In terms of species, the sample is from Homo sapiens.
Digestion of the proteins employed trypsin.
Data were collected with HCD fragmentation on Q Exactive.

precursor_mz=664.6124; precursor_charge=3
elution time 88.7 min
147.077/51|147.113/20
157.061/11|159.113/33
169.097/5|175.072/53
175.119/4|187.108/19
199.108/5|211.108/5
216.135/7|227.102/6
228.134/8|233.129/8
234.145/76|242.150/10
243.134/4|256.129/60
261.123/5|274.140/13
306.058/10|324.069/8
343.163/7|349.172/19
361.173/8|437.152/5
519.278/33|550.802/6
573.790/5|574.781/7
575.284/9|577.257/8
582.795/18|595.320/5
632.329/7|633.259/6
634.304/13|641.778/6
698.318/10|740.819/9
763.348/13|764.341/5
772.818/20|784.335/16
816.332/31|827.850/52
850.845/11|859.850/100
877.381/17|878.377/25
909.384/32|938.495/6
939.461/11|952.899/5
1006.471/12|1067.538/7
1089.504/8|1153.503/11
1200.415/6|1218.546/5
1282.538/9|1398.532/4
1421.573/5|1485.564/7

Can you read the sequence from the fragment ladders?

The precursor at m/z 664.6124 with charge 3+ has a neutral mass of 1990.815 Da.

With water plus a proton (19.018) as the starting point, the y ladder from the C-terminus reads:
y1 147.113: +128.095 = K
y2 234.145: +87.032 = S
y3 349.172: +115.027 = D
y5 519.278: +170.106 = a gap, perhaps A + V, or G + L/I
y6 634.304: +115.026 = D
y7 763.348: +129.044 = E
y8 878.377: +115.029 = D
y9 1006.471: +128.094 = K
y10 1153.503: +147.032 = M(+15.99)
y11 1282.538: +129.035 = E
MH+ exceeds the last y ion by 709.28, corresponding to a gap of unknown composition

b ions, from the N-terminus, starting at a proton (1.007):
b2 175.072: +174.065 = a mass that would fit S + S
b3 274.140: +99.068 = V
b4 361.173: +87.033 = S

The complement of y 1282.538 lies 349.12 from b 361.173: a gap of unknown composition

So far the sequence reads <174.065>VS<349.12>EM(ox)KDED<170.106>DSK, with masses in place of the unread parts.

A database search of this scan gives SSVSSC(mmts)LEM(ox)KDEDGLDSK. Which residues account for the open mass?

SS accounts for the 174.065 gap (calc. 174.064).
SC(mmts)L accounts for the 349.12 gap (calc. 349.113).
GL accounts for the 170.106 gap (calc. 170.106).
Whole peptide: calculated 1990.817 Da, measured 1990.815.

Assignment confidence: 99%
Ion assignments:
- 147.077: a2
- 147.113: y1
- 157.061: b2-18
- 159.113: internal SV-28
- 169.097: internal SV-18
- 175.072: b2
- 187.108: internal SV
- 216.135: y2-18
- 234.145: y2
- 243.134: internal LE
- 256.129: b3-18
- 274.140: b3
- 306.058: internal SSC(mmts)-18
- 324.069: internal SSC(mmts)
- 343.163: b4-18
- 349.172: y3
- 361.173: b4
- 437.152: internal SSC(mmts)L
- 519.278: y5
- 577.257: y10(2+)
- 633.259: y11-17(2+)
- 634.304: y6
- 641.778: y11(2+)
- 698.318: y12(2+)
- 740.819: y13-64(2+)
- 763.348: y7
- 772.818: y13(2+)
- 784.335: y14-64(2+)
- 816.332: y14(2+)
- 827.850: y15-64(2+)
- 850.845: y15-18(2+)
- 859.850: y15(2+)
- 877.381: y16-64(2+)
- 878.377: y8
- 909.384: y16(2+)
- 952.899: y17(2+)
- 1006.471: y9
- 1089.504: y10-64
- 1153.503: y10
- 1218.546: y11-64
- 1282.538: y11